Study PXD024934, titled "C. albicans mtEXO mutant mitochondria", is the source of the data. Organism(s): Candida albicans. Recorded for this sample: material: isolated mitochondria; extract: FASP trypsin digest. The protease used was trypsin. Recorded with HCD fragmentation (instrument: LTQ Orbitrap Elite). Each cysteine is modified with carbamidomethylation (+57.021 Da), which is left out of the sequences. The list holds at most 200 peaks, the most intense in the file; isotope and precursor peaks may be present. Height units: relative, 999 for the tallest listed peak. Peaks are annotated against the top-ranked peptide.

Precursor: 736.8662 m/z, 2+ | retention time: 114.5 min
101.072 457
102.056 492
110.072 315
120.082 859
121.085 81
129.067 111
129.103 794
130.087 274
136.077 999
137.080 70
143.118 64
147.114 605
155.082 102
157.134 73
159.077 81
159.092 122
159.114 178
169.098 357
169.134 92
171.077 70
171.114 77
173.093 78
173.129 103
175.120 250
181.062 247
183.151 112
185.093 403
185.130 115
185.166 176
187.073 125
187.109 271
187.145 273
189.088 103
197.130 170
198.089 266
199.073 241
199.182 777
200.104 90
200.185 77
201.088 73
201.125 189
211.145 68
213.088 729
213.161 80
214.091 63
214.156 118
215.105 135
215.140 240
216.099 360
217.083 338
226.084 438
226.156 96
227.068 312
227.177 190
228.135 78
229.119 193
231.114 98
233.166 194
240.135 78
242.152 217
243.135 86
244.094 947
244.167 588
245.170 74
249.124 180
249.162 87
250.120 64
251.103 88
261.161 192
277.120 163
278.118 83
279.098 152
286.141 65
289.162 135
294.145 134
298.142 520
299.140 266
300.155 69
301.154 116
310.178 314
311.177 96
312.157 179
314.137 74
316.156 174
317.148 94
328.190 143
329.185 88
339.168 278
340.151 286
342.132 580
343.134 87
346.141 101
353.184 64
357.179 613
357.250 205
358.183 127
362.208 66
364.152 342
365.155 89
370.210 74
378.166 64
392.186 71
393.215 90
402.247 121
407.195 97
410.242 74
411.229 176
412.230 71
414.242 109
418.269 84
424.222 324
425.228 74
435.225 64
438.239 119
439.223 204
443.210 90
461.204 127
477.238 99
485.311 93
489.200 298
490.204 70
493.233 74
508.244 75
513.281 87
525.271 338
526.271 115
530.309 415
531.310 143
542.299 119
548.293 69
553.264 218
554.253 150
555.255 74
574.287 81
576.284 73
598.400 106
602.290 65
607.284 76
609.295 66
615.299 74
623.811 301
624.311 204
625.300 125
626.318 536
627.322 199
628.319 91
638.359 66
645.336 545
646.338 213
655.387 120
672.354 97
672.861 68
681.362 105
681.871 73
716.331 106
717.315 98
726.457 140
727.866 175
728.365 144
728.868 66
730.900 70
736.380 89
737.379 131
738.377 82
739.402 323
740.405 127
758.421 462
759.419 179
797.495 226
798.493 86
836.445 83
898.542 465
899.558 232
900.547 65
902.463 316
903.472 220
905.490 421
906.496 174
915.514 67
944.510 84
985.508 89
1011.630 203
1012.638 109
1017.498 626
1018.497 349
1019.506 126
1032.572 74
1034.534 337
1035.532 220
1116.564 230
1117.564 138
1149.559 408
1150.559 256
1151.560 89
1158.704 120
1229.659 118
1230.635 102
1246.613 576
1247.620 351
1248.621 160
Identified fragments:
a1 101.072
y1-18 129.103
y1-17 130.087
immonium Y 136.077
immonium Y 13C 137.080
y1 147.114
a2 216.099
b2-18 226.084
b2-17 227.068
b2 244.094
y2 310.178
int TTN 317.148
int DLV 328.190
a3 329.185
b3-18 339.168
b3-17 340.151
b3 357.179
b3 13C 358.183
int VDY 378.166
int DYI 392.186
y3-17 407.195
y3 424.222
y3 13C 425.228
b4-18 438.239
b4-17 439.223
int DYIT 493.233
y4-17 508.244
y4 525.271
y4 13C 526.271
b5-18 553.264
b5-17 554.253
b5-17 13C 555.255
y5-17 609.295
y5 626.318
y5 13C 627.322
b6-18 716.331
b6-17 717.315
precursor-18^2+ 727.866
precursor-18^2+ 13C 728.365
precursor-18^2+ 13C2 728.868
y6 739.402
y6 13C 740.405
y7 902.463
y7 13C 903.472
y8 1017.498
y8 13C 1018.497
y8 13C2 1019.506
y9 1116.564
y9 13C 1117.564
y10 1229.659
Sequence: QDLVDYITTNYK
Match confidence: 90%
Next best: none
Monoisotopic mass: 1471.7195 Da
Source protein: mitochondrial processing peptidase (MAS1, A0A1D8PCY8)
Residues: 197-208
Taxon: Candida albicans
Residues whose order the peaks leave open: Q1-D2
Further peaks fit a co-eluting peptide: VSEFLTAQLQLPK/2 at m/z 737.43, with b2 187.109, y2 244.167, y3 357.250, y4 485.311, y5 598.400, y6 726.457, y7 797.495, y8 898.542, y9 1011.630